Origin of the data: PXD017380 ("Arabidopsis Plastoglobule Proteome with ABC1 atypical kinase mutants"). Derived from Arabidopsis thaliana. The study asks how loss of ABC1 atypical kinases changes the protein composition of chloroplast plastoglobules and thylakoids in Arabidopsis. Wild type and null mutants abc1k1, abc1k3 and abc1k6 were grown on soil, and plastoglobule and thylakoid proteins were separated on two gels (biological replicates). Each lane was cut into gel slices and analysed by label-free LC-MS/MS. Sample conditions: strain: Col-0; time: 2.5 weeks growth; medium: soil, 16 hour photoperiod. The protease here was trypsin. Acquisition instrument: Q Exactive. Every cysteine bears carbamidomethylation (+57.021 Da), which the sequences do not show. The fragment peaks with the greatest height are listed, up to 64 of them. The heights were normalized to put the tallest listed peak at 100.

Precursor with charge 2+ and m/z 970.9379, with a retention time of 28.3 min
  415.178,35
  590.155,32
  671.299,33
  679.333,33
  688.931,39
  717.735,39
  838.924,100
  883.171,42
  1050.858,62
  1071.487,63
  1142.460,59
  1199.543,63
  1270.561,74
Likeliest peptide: LDDAQQAQATM(ox)QSEFNK [90%]
Formula: C79H125N23O32S
Theoretical neutral mass: 1939.8582 Da
Precursor mass error: +1.6 ppm
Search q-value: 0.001
Measured neutral mass: 1939.861 Da
Fragment assignments:
  415.178,35 b4
  590.155,32 ?
  671.299,33 b6
  679.333,33 ?
  688.931,39 ?
  717.735,39 ?
  838.924,100 ?
  883.171,42 ?
  1050.858,62 ?
  1071.487,63 y9
  1142.460,59 ?
  1199.543,63 y10
  1270.561,74 y11